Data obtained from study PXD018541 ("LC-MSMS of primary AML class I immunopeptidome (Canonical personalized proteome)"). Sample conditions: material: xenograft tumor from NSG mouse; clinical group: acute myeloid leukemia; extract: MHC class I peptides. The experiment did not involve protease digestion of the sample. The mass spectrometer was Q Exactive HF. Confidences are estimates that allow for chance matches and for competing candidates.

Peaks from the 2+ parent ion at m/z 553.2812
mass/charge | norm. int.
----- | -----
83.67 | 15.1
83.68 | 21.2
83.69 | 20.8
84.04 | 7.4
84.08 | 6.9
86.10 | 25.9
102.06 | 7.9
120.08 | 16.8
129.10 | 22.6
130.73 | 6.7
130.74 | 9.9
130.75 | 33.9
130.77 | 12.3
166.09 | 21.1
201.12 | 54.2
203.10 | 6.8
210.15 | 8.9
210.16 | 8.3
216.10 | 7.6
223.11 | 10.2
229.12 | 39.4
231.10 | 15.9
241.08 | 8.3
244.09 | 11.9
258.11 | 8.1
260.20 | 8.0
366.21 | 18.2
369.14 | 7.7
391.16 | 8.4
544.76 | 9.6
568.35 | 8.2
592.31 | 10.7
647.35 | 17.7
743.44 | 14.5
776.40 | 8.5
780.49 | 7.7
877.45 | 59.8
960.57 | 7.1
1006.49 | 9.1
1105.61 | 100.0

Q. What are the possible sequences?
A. {"VETEMQQKL": 0.99}

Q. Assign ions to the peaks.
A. 84.04 imm. E-H2O, 84.08 imm. K-NH3, 86.10 imm. L/I, 102.06 imm. E, 201.12 a2, 229.12 b2, 260.20 y2, 647.35 y5, 776.40 y6, 877.45 y7, 1006.49 y8

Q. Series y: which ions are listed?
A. y2, y5, y6, y7 and y8.

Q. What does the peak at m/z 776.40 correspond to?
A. That's y6 at m/z 776.40, in other words the last 6 residues (EMQQKL), charge 1+.